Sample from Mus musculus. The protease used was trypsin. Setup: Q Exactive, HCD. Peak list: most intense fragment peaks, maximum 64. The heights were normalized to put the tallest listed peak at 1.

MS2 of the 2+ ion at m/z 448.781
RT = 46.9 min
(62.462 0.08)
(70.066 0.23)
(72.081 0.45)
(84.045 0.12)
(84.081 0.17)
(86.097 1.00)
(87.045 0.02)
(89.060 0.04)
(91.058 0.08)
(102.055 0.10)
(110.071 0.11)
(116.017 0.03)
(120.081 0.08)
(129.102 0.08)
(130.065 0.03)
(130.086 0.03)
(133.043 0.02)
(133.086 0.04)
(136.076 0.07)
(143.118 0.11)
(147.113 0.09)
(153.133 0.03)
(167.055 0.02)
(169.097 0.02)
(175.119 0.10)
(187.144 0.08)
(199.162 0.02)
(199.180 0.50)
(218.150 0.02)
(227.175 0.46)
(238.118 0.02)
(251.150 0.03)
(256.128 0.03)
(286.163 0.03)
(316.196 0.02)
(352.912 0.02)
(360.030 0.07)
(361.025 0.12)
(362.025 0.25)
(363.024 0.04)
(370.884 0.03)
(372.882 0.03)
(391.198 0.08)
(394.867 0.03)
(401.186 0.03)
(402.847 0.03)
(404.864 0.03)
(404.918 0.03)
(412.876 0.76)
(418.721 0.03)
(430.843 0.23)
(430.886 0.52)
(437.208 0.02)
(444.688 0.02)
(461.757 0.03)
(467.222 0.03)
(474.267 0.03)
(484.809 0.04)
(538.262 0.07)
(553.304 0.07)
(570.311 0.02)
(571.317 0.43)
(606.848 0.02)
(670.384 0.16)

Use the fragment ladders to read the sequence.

Charge 2+ and m/z 448.781 put the neutral mass of the precursor at 895.547 Da.

y ladder from the C-terminus, baseline water + proton = 19.018:
y1 153.133: +134.115 = K(+6.02)
y2 316.196: +163.063 = Y
y4 474.267: +158.071 = maybe A + S, or G + T; order not shown
y5 571.317: +97.050 = P
y6 670.384: +99.067 = V
From the final y ion to the whole peptide (MH+): 226.17 = possibly L/I + L/I

Reading, N- to C-terminus: <226.17>VP<158.071>YK(+6) (unresolved stretches are given as masses).

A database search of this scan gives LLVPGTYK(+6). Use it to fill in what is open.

LL weighs 226.168, for the gap of 226.17.
GT weighs 158.069, for the gap of 158.071.
Total: 895.547 Da calculated, 895.547 Da from the precursor.

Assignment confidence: very likely
Peak labels:
- y1+, 153.133
- y2+, 316.196
- y4+, 474.267
- y5+, 571.317
- y5++, 286.163
- y6+, 670.384
- b2+, 227.175
- y5-H2O+, 553.304
- a2+, 199.180
- internal PGT-H2O, 238.118
- internal PGT, 256.128
- immonium P, 70.066
- immonium V, 72.081
- immonium L/I, 86.097
- immonium Y, 136.076